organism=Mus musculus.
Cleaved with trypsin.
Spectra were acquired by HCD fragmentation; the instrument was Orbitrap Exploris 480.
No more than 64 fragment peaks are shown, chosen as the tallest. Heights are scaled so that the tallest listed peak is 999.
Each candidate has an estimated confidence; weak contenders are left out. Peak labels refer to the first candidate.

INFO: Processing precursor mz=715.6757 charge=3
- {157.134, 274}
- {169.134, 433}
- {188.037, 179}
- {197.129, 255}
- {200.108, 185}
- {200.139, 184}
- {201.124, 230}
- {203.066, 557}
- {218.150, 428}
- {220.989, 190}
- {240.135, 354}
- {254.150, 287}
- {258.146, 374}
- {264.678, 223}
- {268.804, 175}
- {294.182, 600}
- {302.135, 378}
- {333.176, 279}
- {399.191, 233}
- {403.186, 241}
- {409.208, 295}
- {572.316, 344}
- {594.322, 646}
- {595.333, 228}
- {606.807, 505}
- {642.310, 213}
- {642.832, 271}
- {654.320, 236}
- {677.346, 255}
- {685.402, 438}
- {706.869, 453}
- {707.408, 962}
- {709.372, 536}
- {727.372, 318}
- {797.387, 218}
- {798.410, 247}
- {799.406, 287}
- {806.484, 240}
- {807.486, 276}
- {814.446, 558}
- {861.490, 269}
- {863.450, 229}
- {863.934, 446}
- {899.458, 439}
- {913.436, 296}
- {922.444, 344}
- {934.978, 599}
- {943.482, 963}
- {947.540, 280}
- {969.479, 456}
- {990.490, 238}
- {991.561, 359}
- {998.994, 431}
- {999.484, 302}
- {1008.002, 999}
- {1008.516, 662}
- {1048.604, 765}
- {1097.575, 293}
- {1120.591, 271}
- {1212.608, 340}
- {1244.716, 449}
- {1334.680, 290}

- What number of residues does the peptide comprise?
  The peptide has 19 residues.

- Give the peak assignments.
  {"y2 +FK": 294.182, "y3 +D": 409.208, "y5 +GK": 594.322, "y6 +L": 707.408, "y7 +V": 806.484, "y9 +NA": 991.561, "y10 +E": 1120.591, "y12 +DV": 1334.680, "y14(2+) +NF": 798.410, "y16(2+) +TM(ox)": 922.444, "b2 +SD": 203.066, "b3 +V": 302.135, "b4 +T": 403.186, "y16-H2O(2+)": 913.436}

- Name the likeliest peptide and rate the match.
  SDVTM(ox)NFDVENAVLGKDFK
Assignment confidence: 0.99

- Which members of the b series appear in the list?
  b2, b3 and b4.